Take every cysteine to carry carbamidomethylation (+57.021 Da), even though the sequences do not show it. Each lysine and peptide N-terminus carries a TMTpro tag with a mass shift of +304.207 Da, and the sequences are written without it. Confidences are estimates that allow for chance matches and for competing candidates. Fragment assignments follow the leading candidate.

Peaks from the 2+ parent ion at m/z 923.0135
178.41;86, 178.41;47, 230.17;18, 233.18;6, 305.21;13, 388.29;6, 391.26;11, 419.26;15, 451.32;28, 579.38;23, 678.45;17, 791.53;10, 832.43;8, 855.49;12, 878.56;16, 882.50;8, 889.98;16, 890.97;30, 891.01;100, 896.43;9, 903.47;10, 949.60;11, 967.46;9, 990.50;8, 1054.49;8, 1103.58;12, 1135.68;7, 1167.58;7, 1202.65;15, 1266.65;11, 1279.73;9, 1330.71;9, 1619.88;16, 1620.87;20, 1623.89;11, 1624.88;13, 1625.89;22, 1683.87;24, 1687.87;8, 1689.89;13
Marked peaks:
y1 +K 451.32
y2 +Q 579.38
y3 +V 678.45
y4 +L 791.53
y5 +S 878.56
y6 +A 949.60
y7 +W 1135.68
y9 +GS 1279.73
b1 +N 419.26
b5 896.43
b6 +A 967.46
b7 +S 1054.49
b8 +L 1167.58
b9 +V 1266.65
b5-CH4SO 832.43
b6-CH4SO 903.47
b7-CH4SO 990.50
b8-CH4SO 1103.58
b9-CH4SO 1202.65
b10-CH4SO 1330.71
a1 391.26
prec-CH4SO(2+) 891.01
whole tag 305.21
Leading candidate: NM[Oxidation]GSWASLVQK, confident
Mods: oxidation on M2
Chemical formula: C69[13C]14H135N17[15N]4O23S
Precursor mass error: +0.7 ppm
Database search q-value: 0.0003
Source protein: Bromodomain-containing protein 4 (BRD4, O60885)
Order not fixed by the main ion series: G3-S4

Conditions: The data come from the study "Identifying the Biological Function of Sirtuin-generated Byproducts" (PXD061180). Material from Homo sapiens was analysed. Recorded for this sample: strain: HCT116; material: cell lysate; extract: soluble fraction after 48-58 °C heat gradient; multiplexed treatments: water control, O-acetyl-ADP-ribose, ADP-ribose, nicotinamide, NAD, AMP (1 mM each). Proteins were subjected to digestion with trypsin. Acquisition details: instrument Orbitrap Fusion Lumos, fragmentation HCD.